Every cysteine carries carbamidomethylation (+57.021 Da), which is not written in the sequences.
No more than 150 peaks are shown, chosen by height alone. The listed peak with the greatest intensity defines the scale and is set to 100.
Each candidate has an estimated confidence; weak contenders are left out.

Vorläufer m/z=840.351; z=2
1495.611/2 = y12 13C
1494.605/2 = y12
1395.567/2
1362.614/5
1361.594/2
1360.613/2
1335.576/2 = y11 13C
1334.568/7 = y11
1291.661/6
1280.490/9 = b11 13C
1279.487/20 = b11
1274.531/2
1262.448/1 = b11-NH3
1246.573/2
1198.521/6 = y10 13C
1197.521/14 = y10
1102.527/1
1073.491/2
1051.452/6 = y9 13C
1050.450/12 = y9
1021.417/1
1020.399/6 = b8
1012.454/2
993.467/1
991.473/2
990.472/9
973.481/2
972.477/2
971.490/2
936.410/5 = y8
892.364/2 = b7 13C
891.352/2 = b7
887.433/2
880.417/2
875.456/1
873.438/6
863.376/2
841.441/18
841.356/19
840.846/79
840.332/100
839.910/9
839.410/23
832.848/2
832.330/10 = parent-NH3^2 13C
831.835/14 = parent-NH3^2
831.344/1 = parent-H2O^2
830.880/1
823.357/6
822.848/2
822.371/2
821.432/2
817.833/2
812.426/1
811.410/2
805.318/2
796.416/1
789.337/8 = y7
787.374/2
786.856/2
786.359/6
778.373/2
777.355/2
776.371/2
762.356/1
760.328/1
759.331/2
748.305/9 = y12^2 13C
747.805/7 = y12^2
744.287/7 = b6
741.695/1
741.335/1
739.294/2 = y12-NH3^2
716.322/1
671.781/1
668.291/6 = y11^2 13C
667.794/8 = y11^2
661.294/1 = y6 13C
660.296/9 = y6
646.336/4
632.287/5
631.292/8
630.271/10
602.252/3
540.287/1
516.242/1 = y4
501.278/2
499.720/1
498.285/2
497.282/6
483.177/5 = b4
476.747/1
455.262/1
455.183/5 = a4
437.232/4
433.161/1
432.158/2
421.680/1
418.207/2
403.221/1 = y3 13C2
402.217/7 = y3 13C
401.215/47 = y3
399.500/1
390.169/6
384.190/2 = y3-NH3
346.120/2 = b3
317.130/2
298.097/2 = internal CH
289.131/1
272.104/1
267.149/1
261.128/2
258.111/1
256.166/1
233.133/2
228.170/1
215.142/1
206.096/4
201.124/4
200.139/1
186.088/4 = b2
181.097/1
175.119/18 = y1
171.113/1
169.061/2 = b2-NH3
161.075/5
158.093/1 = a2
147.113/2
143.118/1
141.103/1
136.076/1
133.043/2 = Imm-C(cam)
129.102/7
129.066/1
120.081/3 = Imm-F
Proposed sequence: GQCHFNFEGSDPER, 99%
Modifications: only the fixed ones
Monoisotopic mass: 1678.6794 Da
Matched intensity: 38%
Bond coverage: 10 of 13
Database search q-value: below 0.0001
Residues whose order the peaks leave open: G1-Q2, G9-S10, P12-E13

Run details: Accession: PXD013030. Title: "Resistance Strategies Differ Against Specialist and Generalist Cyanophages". Conditions of this sample: organism: Synechococcus; treatment: cyanophage infection. Digestion enzyme: trypsin. MS2 spectra: HCD, acquired on Q Exactive.